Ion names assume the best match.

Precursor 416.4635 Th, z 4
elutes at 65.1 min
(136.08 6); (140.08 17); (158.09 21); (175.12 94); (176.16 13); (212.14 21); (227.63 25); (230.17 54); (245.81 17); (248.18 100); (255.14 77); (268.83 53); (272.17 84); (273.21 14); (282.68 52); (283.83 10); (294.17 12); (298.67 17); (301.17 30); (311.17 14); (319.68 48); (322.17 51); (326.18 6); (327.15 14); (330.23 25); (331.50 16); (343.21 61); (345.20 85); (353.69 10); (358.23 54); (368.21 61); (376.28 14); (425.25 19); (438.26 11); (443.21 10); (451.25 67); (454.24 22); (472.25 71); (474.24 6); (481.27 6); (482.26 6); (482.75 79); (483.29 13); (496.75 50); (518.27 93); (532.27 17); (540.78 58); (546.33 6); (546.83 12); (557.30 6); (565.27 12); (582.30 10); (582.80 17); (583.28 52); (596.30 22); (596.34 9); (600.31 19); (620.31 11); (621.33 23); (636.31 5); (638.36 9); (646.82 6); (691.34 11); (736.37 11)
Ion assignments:
175.12: y1 +R
272.17: y2 +P
343.21: y3 +A
472.25: y4 +E
600.31: y5 +Q
345.20: b1 +[TMT6plex]-D
482.26: b2 +H
638.36: b3 +R
319.68: b3++
368.21: b4++ +P
245.81: b4+++
496.75: b6++ +PC[Carbamidomethyl]
331.50: b6+++
532.27: b7++ +A
596.30: b8++ +Q
158.09: y1-NH3
255.14: y2-NH3
326.18: y3-NH3
454.24: y4-H2O
582.30: y5-H2O
583.28: y5-NH3
621.33: b3-NH3
311.17: b3-NH3++
294.17: int HR
230.17: intact tag
Match: [TMT6plex]-DHRPPC[Carbamidomethyl]AQEAPR 99%
Calculated monoisotopic mass: 1661.8259 Da; Intensity explained: 49%; Backbone bonds with an ion: 10 of 11; Taxon: Homo sapiens

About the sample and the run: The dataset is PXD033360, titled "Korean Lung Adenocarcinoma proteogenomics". Species: Homo sapiens. Conditions of this sample: material: lung tissue; clinical group: never-smoker lung adenocarcinoma without EGFR or ALK alteration; extract: tryptic peptides, high-pH reversed-phase fraction, global proteome; fraction: 8. Digested with trypsin. Fragment spectra were generated by HCD and measured on Q Exactive.